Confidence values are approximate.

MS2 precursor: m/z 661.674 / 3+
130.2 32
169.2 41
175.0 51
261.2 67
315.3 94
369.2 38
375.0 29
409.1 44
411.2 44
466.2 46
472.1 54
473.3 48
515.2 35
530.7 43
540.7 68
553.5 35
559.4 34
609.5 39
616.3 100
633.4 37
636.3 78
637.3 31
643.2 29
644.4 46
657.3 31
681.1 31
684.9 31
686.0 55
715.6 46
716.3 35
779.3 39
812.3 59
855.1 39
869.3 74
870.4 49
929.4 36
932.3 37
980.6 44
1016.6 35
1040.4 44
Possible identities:
1. IM[Oxidation]YVLPFSM[Oxidation]GPVGSPLSR [99%]
Molecular formula: C90H143N21O25S2 | Calculated mass: 1982.0005 Da | Share of listed intensity explained: 36% | Bonds covered: 10 of 17 | Measured neutral mass: 1982.000 Da
Annotated peaks: 175.0 = y1; 375.0 = y3; 472.1 = y4; 559.4 = y5; 616.3 = y6; 812.3 = y8; 869.3 = y9; 1016.6 = y10; 261.2 = b2; 636.3 = b5; 637.3 = b5 isotope; 870.4 = y9 isotope

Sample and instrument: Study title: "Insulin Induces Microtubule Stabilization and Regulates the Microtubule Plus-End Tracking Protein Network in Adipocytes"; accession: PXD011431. Species in the dataset: Rattus norvegicus and Mus musculus. The study asks how insulin regulates microtubules and the plus-end tracking protein network, centred on CLASP2 and G2L1, in 3T3-L1 adipocytes. Targeted phosphoproteomics of immunoprecipitated proteins in insulin-treated versus untreated cells, and G2L1 interactome studies, were done by gel-based LC-MS. Fragment tolerance: 0.5 m/z.